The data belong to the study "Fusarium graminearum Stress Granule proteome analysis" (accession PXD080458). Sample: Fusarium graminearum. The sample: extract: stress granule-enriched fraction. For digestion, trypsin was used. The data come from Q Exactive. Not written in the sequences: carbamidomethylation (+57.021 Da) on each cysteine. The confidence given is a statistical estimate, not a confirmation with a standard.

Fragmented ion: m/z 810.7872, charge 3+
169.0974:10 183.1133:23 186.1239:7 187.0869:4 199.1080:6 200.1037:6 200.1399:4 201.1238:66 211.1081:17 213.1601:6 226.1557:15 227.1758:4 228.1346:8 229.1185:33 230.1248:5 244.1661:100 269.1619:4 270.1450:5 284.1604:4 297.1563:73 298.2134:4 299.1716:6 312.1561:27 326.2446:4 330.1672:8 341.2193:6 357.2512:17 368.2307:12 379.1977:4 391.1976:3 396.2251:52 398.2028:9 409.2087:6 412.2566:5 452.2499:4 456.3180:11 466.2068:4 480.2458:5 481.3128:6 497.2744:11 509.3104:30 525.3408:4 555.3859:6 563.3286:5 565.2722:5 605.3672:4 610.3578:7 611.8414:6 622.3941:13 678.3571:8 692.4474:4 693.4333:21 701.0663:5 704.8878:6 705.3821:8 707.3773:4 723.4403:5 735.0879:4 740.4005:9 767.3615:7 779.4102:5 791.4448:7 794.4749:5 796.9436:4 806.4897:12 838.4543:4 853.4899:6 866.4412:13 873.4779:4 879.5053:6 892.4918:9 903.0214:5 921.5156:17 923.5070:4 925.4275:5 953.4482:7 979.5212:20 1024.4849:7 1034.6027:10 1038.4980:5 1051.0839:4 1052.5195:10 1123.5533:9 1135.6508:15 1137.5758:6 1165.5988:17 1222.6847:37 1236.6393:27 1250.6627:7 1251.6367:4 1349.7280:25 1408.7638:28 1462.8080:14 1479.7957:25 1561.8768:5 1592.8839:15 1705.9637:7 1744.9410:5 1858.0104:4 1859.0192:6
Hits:
1. EVTPAQVILAWSTLDNHVVIPK: 0.99
Modifications: none
Molecular formula: C112H180N28O32
Calculated mass: 2429.3318 Da
Mass error: +3.3 ppm
Share of listed intensity explained: 66%
Backbone bonds with an ion: 17 of 21
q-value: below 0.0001
Protein's organism: Gibberella zeae
Neutral mass: 2429.340 Da
Order not shown by the fragments: E1-V2, P4-Q6, P21-K22
Annotation:
internal-PA	169.0974
internal-TP	199.1080
internal-AQ	200.1037
internal-QV-CO	200.1399
a2	201.1238
b2-H2O	211.1081
internal-VI	213.1601
y2-H2O	226.1557
internal-IL	227.1758
internal-QV	228.1346
b2	229.1185
y2	244.1661
internal-TPA	270.1450
internal-PAQ	297.1563
internal-ILA	298.2134
internal-AQV	299.1716
b3-H2O	312.1561
internal-VIL	326.2446
b3	330.1672
internal-QVI	341.2193
y3	357.2512
internal-PAQV	396.2251
internal-TPAQ	398.2028
b4-H2O	409.2087
internal-AQVI	412.2566
y4	456.3180
internal-DNHV	466.2068
b5-H2O	480.2458
internal-PAQVI	509.3104
y5	555.3859
y11++	611.8414
internal-PAQVIL	622.3941
y6	692.4474
y19+++	701.0663
y12++	704.8878
b7-H2O	707.3773
y13++	740.4005
y14++	796.9436
y7	806.4897
y15++	853.4899
y16++	903.0214
y8	921.5156
y9	1034.6027
y19++	1051.0839
y10	1135.6508
y11	1222.6847
y12	1408.7638
y13	1479.7957
y14	1592.8839
y15	1705.9637